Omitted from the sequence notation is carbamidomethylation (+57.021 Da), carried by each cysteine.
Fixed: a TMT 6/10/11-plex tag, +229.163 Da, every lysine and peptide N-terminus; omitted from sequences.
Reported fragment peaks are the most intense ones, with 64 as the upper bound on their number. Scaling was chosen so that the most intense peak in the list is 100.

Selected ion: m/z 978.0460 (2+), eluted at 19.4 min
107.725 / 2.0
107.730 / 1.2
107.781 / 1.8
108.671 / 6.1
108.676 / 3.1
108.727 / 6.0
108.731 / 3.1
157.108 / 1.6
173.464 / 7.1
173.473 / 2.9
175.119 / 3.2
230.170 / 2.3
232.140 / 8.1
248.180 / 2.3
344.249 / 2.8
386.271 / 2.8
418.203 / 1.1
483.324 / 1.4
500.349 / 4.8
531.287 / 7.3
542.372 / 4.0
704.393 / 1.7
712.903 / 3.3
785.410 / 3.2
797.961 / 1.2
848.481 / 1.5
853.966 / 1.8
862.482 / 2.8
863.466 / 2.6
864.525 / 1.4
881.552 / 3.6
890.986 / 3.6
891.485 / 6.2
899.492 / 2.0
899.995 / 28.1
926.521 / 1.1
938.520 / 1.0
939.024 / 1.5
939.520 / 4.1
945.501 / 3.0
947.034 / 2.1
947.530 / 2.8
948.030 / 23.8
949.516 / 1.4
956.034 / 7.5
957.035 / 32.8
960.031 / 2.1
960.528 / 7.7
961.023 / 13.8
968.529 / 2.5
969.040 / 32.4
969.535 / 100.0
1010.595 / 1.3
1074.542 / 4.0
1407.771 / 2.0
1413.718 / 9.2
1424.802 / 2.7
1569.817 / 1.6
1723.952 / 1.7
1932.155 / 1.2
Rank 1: RRPIEETLAEIGEGR
Confidence: secure
Modifications: only the fixed ones | Chemical formula: C80[13C]4H144N25[15N]O27 | Calculated monoisotopic mass: 1954.0799 Da | Precursor error: -1.2 ppm | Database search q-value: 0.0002 | From protein: NADH-ubiquinone oxidoreductase-like protein (CTHT_0016630, G0S2B3) | Protein positions: 152-166 | Species: Chaetomium thermophilum | Precursor neutral mass: 1954.077 Da
Fragment assignments:
| m/z | ion |
|---|---|
| 175.119 | y1 |
| 232.140 | y2 |
| 418.203 | y4 |
| 531.287 | y5 |
| 945.501 | y9 |
| 1074.542 | y10 |
| 1413.718 | y13 |
| 1569.817 | y14 |
| 785.410 | y14++ |
| 386.271 | b1 |
| 542.372 | b2 |
| 881.552 | b5 |
| 1010.595 | b6 |
| 1424.802 | b10 |
| 712.903 | b10++ |
| 797.961 | b12++ |
| 1723.952 | b13 |
| 862.482 | b13++ |
| 890.986 | b14++ |
| 157.108 | y1-H2O |
| 864.525 | b5-NH3 |
| 1407.771 | b10-NH3 |
| 704.393 | b10-NH3++ |
| 853.966 | b13-NH3++ |
| 969.040 | prec-H2O++ |
| 969.535 | prec-NH3++ |
| 230.170 | cleaved tag |
| 891.485 | b14++ isotope |

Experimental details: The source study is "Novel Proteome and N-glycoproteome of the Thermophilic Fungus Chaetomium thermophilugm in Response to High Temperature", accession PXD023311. The sample was sourced from Thermochaetoides thermophila. Sample conditions: strain: CGMCC 3.17990; material: mycelium; medium: CCM medium; time: 3 days growth; temperature: 30, 50 and 55 °C mixed in one TMT set; fraction: 15. Digestion: trypsin. How were the spectra acquired? On Q Exactive Plus, using HCD.